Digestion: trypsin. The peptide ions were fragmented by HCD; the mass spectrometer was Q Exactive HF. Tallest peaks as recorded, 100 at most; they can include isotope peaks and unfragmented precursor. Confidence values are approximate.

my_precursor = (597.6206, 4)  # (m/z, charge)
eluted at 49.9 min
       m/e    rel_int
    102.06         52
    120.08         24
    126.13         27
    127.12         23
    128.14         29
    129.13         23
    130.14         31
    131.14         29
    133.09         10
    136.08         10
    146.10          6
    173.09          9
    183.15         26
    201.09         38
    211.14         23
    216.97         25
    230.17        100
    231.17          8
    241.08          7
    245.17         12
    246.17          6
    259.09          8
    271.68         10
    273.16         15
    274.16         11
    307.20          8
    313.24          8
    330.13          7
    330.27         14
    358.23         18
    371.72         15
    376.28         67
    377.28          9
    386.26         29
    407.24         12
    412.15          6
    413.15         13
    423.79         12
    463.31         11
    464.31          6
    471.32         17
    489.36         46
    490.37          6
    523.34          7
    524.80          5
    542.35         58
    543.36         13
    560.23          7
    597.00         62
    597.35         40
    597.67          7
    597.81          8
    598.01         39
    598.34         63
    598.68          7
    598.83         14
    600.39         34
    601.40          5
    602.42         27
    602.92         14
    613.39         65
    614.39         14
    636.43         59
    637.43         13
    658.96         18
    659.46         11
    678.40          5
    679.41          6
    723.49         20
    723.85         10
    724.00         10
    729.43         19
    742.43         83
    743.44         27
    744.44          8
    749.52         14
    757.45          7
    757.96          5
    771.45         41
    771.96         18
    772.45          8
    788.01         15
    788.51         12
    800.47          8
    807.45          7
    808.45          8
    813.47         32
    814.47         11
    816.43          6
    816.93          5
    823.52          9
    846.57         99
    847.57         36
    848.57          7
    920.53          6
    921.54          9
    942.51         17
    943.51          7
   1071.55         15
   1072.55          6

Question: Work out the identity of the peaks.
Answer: y1 (376.28) | y2 (489.36) | y3 (636.43) | y4 (749.52) | y5 (846.57) | y5²⁺ (423.79) | y6²⁺ (602.42) | y7²⁺ (658.96) | y8²⁺ (723.49) | y9²⁺ (788.01) | y10²⁺ (823.52) | b1 (358.23) | b2 (471.32) | b3 (542.35) | b4 (613.39) | b5 (742.43) | b6 (813.47) | b7 (942.51) | b8 (1071.55) | b10²⁺ (771.45) | int(AE-CO) (173.09) | int(PL-CO) (183.15) | int(AE) (201.09) | int(PL) (211.14) | int(EE-H2O) (241.08) | int(EE) (259.09) | int(EAE) (330.13) | int(ELK(tmt)) (600.39) | int(EELK(tmt)) (729.43) | imm E (102.06) | imm F (120.08) | tag ion (230.17) | reporter (126.13) | reporter (127.12) | reporter (128.14) | reporter (129.13) | reporter (130.14) | reporter (131.14) | tag ion iso1 (231.17) | y1 iso1 (377.28) | y2 iso1 (490.37) | b3 iso1 (543.36) | int(ELK(tmt)) iso1 (601.40) | y6²⁺ iso1 (602.92) | b4 iso1 (614.39) | y3 iso1 (637.43) | y7²⁺ iso1 (659.46) | b5 iso1 (743.44) | b5 iso2 (744.44) | b10²⁺ iso1 (771.96) | b10²⁺ iso2 (772.45) | y9²⁺ iso1 (788.51) | b6 iso1 (814.47) | y5 iso1 (847.57) | y5 iso2 (848.57) | b7 iso1 (943.51) | b8 iso1 (1072.55)

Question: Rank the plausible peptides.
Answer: (tmt)-QLAAEAEELK(tmt)PLFLK(tmt)
Posterior probability: 99%

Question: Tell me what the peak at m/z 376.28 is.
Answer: m/z 376.28 is due to y1, that is, the last residue (K), charge 1+.